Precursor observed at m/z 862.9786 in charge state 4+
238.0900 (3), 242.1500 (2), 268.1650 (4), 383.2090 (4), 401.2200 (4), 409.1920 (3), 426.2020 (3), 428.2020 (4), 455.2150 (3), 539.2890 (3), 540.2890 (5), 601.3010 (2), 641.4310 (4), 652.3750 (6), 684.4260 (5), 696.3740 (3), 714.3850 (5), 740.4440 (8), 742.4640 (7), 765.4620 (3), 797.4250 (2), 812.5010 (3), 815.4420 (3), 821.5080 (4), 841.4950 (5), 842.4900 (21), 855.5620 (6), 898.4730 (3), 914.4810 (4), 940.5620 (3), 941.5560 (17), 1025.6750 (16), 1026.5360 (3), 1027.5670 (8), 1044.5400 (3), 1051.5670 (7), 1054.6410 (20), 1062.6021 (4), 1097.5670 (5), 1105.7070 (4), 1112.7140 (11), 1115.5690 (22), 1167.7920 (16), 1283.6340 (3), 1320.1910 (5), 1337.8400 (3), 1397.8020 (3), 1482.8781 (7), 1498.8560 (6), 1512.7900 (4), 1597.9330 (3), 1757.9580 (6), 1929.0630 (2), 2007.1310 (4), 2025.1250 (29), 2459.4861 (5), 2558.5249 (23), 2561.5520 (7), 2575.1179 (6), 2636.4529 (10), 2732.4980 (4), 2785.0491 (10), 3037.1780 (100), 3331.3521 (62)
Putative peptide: ITWLAETTQALPVPAVC(+57.02)VTYEHLITKPVLGK (confidence 0.90)
Elemental formula: C160H258N38O44S | Theoretical neutral mass: 3447.8840 Da | Precursor mass error: +0.4 ppm | Intensity explained: 23% | Bonds covered: 14 of 30 | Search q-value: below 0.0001 | Order taken from the database: I1-W3, L4-E6, T8-Q9, L11-P12, P14-V16, Y20-E21, H22-L23, I24-T25, K26-K31
Explained peaks: y6 = 641.4310, y8 = 855.5620, y10 = 1105.7070, y12 = 1397.8020, y13 = 1498.8560, y14 = 1597.9330, y15 = 1757.9580, y18 = 2025.1250, y19^2 = 1062.6021, b3 = 401.2200, b6 = 714.3850, b7 = 815.4420, b9 = 1044.5400, b10 = 1115.5690, y18-H2O = 2007.1310, b3-H2O = 383.2090, b6-H2O = 696.3740, b7-H2O = 797.4250, b8-H2O = 898.4730, b9-H2O = 1026.5360, b10-H2O = 1097.5670, internal VPA = 268.1650

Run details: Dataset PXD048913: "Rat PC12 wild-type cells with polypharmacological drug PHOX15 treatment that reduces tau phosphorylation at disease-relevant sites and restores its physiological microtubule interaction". The specimen is from Rattus norvegicus. The peptides come from proteins digested with trypsin. Spectrometer: Q Exactive.